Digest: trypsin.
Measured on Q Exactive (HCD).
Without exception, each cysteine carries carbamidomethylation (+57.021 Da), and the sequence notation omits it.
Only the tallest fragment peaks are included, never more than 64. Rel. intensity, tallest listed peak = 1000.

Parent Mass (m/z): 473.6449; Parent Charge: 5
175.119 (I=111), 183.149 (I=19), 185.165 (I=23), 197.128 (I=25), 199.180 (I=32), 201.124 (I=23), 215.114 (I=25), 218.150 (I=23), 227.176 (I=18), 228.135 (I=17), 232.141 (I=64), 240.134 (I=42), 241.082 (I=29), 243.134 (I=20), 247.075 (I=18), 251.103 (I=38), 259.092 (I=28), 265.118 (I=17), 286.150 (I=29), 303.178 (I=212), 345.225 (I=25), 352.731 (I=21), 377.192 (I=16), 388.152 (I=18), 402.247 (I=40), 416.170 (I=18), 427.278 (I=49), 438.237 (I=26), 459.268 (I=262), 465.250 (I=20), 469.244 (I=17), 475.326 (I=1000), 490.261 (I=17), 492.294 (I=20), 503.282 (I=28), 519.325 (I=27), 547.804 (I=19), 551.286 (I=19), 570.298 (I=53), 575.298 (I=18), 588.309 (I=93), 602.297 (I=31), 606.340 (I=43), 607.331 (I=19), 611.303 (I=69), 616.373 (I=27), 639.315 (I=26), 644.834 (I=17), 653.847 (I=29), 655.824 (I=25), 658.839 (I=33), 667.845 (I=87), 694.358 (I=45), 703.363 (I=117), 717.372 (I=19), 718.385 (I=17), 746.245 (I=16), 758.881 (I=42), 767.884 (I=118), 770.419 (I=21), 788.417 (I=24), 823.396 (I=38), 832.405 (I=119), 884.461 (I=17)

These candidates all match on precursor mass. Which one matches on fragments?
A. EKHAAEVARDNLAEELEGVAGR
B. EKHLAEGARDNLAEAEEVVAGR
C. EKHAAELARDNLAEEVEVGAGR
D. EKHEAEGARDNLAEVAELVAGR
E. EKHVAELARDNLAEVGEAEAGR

Best fit: A

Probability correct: 99%
Fragment ions:
- y1, 175.119
- y2, 232.141
- y3, 303.178
- y4, 402.247
- y5, 459.268
- y6, 588.309
- b11++, 611.303
- b12++, 667.845
- b13++, 703.363
- b13+++, 469.244
- b14++, 767.884
- b15++, 832.405
- y2-NH3, 215.114
- y3-NH3, 286.150
- y6-H2O, 570.298
- b2-H2O, 240.134
- b3-H2O, 377.192
- b11-H2O++, 602.297
- b12-H2O++, 658.839
- b13-H2O++, 694.358
- b14-H2O++, 758.881
- b15-H2O++, 823.396
- int. NL, 228.135
- int. EE-H2O, 241.082
- int. EL, 243.134
- int. EE, 259.092